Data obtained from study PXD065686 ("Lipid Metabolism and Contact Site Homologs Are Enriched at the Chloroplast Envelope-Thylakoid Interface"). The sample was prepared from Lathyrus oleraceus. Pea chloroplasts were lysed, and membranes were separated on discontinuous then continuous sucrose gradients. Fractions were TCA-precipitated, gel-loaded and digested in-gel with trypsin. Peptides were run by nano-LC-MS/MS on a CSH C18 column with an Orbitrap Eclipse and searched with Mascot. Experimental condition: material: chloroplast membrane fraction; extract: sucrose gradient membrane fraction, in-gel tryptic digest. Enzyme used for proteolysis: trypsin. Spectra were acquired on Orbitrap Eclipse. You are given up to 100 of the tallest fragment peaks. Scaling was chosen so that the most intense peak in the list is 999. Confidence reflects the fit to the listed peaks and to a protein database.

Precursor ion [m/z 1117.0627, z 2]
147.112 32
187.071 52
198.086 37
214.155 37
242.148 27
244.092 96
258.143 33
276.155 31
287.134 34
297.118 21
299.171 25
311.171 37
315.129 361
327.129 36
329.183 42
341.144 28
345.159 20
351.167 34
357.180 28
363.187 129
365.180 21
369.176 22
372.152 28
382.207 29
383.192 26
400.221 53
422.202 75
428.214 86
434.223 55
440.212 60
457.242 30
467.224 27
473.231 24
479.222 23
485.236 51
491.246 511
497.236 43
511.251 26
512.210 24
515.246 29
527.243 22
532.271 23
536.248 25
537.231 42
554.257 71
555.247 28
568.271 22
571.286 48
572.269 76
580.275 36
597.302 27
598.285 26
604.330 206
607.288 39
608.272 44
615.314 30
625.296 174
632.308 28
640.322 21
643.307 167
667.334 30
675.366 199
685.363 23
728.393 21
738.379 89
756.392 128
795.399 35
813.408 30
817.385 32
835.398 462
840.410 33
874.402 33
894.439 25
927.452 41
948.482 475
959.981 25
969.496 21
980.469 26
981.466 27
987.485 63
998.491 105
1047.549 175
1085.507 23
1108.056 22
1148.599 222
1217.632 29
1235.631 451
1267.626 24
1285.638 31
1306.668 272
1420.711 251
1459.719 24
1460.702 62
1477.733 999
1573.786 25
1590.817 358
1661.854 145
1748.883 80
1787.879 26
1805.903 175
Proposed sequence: ADQIGSALGNASTVIC[Carbamidomethyl]AIGASEK
Certainty: confident, 99%
Not ruled out: none
Modified residues: carbamidomethylation on C16; Molecular formula: C92H157N27O35S; Intensity explained: 84%; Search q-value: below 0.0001; Order not shown by the fragments: A1-D2
Peak annotations: 147.112 [y1] | 187.071 [b2] | 214.155 [internal QI-CO] | 242.148 [internal QI] | 244.092 [internal DQ] | 258.143 [y2-H2O] | 276.155 [y2] | 287.134 [a3] | 297.118 [b3-H2O] | 299.171 [internal QIG] | 315.129 [b3] | 329.183 [internal IGSA] | 345.159 [internal IC[Carbamidomethyl]A] | 363.187 [y3] | 400.221 [a4] | 428.214 [b4] | 434.223 [y4] | 457.242 [a5] | 467.224 [b5-H2O] | 473.231 [y5-H2O] | 485.236 [b5] | 491.246 [y5] | 554.257 [b6-H2O] | 572.269 [b6] | 604.330 [y6] | 625.296 [b7-H2O] | 643.307 [b7] | 675.366 [y7] | 728.393 [a8] | 738.379 [b8-H2O] | 756.392 [b8] | 795.399 [b9-H2O] | 813.408 [b9] | 817.385 [y8-H2O] | 835.398 [y8] | 927.452 [b10] | 948.482 [y9] | 981.466 [b11-NH3] | 998.491 [b11] | 1047.549 [y10] | 1108.056 [precursor-H2O^2+] | 1148.599 [y11] | 1235.631 [y12] | 1267.626 [b14-H2O] | 1285.638 [b14] | 1306.668 [y13] | 1420.711 [y14] | 1459.719 [y15-H2O] | 1460.702 [y15-NH3] | 1477.733 [y15] | 1573.786 [y16-NH3] | 1590.817 [y16] | 1661.854 [y17] | 1748.883 [y18] | 1787.879 [y19-H2O] | 1805.903 [y19]